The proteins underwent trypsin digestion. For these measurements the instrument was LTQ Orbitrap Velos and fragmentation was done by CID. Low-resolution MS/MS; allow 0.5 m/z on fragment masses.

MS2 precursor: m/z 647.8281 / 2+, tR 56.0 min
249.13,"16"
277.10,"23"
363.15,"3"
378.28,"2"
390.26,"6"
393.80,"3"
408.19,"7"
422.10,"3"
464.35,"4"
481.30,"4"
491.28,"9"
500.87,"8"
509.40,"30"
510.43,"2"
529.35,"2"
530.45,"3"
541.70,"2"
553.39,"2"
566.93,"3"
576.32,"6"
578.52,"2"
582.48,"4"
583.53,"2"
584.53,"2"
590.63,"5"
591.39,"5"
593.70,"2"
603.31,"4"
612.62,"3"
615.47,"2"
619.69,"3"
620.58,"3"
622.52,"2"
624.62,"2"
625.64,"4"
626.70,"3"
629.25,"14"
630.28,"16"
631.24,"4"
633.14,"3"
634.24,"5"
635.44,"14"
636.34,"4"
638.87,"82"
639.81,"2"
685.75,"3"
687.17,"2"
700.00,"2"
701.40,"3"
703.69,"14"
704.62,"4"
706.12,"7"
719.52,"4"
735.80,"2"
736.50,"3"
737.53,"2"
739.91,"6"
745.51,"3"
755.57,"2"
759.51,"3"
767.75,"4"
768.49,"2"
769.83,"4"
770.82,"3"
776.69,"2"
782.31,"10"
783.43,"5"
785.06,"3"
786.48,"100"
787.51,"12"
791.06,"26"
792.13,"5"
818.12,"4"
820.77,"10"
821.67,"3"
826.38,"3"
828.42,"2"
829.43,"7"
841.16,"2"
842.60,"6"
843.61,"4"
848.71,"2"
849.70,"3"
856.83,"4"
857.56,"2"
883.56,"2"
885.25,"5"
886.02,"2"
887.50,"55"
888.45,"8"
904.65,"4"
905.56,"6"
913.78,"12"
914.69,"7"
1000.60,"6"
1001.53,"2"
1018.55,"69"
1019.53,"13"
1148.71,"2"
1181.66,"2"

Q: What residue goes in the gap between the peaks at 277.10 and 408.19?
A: They sit 131.09 apart, and that matches methionine (M) (residue mass 131.04).

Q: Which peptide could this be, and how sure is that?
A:
1. LYMTPLWNEK, probability 99%

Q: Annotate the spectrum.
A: 576.32 y4+; 786.48 y6+; 887.50 y7+; 1018.55 y8+; 1181.66 y9+; 277.10 b2+; 408.19 b3+; 509.40 b4+; 905.56 b7+; 768.49 y6-H2O+; 1000.60 y8-H2O+; 500.87 y8-H2O++; 491.28 b4-H2O+; 701.40 b6-H2O+; 249.13 a2+; 481.30 a4+; 638.87 precursor-H2O++; 510.43 b4+ iso1; 787.51 y6+ iso1; 888.45 y7+ iso1

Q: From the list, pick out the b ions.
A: b2, b3, b4 and b7.

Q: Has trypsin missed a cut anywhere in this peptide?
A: No missed sites.

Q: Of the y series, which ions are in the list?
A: y4, y6, y7, y8 and y9.

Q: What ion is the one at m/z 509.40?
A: Identity of m/z 509.40: b4+ - the first 4 residues (LYMT), charge 1+.